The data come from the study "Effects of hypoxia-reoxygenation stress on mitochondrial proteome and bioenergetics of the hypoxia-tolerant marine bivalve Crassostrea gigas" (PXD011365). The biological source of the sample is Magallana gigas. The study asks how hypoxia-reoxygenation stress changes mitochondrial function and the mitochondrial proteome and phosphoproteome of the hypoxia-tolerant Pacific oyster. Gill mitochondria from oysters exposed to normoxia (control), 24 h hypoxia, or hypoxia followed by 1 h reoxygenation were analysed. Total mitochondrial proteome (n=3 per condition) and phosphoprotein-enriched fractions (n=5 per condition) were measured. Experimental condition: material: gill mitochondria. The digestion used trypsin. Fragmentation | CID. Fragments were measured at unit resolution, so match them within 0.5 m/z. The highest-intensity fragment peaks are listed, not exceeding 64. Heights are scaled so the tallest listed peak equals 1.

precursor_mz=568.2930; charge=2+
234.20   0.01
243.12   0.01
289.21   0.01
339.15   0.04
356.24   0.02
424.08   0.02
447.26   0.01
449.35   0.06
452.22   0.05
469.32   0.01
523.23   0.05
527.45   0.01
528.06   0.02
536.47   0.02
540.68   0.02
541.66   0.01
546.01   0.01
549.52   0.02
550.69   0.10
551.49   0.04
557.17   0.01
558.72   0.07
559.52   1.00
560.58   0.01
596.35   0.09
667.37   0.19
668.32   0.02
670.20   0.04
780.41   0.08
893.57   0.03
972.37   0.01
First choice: QNLLAM[+15.9949]SQSK (99%)
Molecular formula: C46H82N14O17S
Calculated monoisotopic mass: 1134.5703 Da
Precursor error: +1.0 ppm
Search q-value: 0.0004
Observed mass: 1134.571 Da
Matched peaks:
234.20 y2
449.35 y4
596.35 y5
667.37 y6
780.41 y7
893.57 y8
356.24 b3
339.15 b3-17
452.22 b4-17
523.23 b5-17
559.52 precursor-18^2
668.32 y6+i